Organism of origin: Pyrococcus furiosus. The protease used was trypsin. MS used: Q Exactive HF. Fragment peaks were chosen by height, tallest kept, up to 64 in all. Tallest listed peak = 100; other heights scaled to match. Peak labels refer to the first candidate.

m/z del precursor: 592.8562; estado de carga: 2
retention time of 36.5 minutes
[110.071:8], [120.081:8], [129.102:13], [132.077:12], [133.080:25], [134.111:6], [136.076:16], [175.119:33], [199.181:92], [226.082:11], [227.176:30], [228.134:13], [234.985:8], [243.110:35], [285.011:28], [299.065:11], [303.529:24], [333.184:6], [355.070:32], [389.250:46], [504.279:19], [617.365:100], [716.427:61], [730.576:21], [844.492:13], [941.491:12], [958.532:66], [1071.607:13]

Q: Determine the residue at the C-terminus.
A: Arginine, R.

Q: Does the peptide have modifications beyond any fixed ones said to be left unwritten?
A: No.

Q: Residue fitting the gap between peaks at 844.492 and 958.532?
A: A residue mass of 114.043, that of asparagine (N), matches the observed gap of 114.040.

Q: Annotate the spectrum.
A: y(1) +R 175.119; y(3) +TL 389.250; y(4) +D 504.279; y(5) +I 617.365; y(6) +V 716.427; y(7) +Q 844.492; y(8) +N 958.532; y(9) +L 1071.607; b(2) +IL 227.176; y(8)-17 941.491; a(2) 199.181; internal LN 228.134; internal NQ 243.110

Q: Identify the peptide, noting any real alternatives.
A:
#1 ILNQVIDTLR: 99%

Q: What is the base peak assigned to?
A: m/z 617.365 is due to y(5), that is, the last 5 residues (IDTLR), charge 1+.

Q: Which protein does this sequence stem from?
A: Gamma-soluble NSF attachment protein (PFDSM3638_09635, A0A5C0XXM2), residues 271 to 280 (other genes whose proteins hold it: 1).

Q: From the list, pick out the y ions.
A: y1, y3, y4, y5, y6, y7, y8 and y9.